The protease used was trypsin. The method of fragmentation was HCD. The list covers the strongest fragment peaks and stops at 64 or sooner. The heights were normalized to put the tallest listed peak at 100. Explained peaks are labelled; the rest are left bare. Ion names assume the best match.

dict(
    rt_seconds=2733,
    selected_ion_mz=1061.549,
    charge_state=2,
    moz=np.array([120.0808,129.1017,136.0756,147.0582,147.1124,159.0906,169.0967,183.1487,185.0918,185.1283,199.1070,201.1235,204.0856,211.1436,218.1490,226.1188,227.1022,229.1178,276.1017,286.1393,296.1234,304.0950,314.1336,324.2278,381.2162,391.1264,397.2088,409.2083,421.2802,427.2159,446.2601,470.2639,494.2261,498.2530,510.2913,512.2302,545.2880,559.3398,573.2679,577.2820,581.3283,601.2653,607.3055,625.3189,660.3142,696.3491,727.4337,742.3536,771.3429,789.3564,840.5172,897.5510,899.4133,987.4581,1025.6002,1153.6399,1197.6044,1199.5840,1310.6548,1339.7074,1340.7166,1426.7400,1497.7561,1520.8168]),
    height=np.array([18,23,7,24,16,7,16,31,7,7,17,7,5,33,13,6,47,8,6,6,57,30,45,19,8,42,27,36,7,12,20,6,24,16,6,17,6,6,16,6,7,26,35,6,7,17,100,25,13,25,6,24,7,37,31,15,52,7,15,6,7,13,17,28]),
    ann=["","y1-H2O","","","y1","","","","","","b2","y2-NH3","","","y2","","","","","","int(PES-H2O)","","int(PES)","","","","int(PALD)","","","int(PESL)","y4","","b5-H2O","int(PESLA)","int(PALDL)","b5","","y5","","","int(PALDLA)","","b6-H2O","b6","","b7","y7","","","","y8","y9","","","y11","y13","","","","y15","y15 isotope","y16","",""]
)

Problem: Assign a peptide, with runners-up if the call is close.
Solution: [Acetyl]-GVPESLASGEGAGAGLPALDLAK 90%